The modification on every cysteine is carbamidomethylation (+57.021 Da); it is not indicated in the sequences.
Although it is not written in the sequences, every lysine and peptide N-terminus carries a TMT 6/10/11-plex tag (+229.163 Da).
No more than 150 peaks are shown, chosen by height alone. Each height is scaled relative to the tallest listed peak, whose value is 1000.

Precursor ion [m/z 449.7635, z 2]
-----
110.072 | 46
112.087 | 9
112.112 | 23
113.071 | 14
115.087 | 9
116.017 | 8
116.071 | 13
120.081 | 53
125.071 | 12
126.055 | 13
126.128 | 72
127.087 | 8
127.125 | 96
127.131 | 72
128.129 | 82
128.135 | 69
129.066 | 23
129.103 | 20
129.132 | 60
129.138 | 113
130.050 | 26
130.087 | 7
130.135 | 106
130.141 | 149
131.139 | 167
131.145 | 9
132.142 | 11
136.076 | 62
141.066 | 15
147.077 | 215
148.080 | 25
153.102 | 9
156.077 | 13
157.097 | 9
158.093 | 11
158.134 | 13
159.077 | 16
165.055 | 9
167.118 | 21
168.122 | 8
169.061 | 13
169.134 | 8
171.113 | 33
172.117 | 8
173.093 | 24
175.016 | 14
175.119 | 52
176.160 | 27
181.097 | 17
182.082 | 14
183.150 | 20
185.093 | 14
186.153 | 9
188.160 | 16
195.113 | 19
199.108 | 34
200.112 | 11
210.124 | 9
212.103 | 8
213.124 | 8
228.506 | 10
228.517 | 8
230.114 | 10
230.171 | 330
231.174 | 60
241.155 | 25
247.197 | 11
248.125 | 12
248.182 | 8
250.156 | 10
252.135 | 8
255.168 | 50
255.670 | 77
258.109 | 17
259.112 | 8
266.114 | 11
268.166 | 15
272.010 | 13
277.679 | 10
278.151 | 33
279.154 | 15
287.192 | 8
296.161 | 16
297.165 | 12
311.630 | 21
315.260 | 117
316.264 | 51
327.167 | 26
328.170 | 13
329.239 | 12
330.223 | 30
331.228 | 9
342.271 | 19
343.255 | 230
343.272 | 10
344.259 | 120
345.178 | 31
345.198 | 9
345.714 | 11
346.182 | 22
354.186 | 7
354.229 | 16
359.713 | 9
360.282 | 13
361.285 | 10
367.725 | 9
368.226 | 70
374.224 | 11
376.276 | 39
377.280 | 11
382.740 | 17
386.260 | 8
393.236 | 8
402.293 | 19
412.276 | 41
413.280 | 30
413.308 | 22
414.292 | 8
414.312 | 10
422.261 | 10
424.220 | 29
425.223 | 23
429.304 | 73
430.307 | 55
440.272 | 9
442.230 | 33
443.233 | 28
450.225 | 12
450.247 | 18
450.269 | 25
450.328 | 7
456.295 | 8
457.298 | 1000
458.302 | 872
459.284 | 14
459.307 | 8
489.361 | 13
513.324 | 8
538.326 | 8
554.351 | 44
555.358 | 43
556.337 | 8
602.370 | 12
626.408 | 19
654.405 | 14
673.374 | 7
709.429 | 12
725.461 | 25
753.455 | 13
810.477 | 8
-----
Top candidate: INPPTGA [high]
Modifications: only the fixed ones
Elemental formula: C37[13C]4H68N9[15N]O12
Share of listed intensity explained: 58%
Bond coverage: 5 of 6
Observed mass: 897.512 Da
Peptide ends: one end was not made by the enzyme
What each peak is:
tag reporter	126.13
tag reporter	127.13
tag reporter	127.13
tag reporter	128.13
tag reporter	128.14
y2-H2O	129.07
tag reporter	129.13
tag reporter	129.14
tag reporter	130.14
tag reporter	130.14
tag reporter	131.14
tag reporter	131.15
tag reporter 13C	132.14
TG-H2O internal	141.07
y2	147.08
y2 13C	148.08
TG internal	159.08
PP-CO internal	167.12
PT-CO internal	171.11
PT-CO internal 13C	172.12
PT-H2O internal	181.10
PP internal	195.11
PT internal	199.11
PT internal 13C	200.11
NP internal	212.10
y3-H2O	230.11
intact tag	230.17
intact tag 13C	231.17
y3	248.13
PPT-H2O internal	278.15
PPT-H2O internal 13C	279.15
PPT internal	296.16
a1	315.26
a1 13C	316.26
y4-H2O	327.17
y4-H2O 13C	328.17
b1	343.26
b1 13C	344.26
y4	345.18
y5-H2O	424.22
a2	429.30
b2-NH3	440.27
y5	442.23
b2	457.30
b3	554.35

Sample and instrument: Derived from Saccharomyces cerevisiae. Conditions of this sample: strain: BY4743 (diploid); material: isolated nuclei. The protease here was trypsin. What were the spectra measured on? Q Exactive.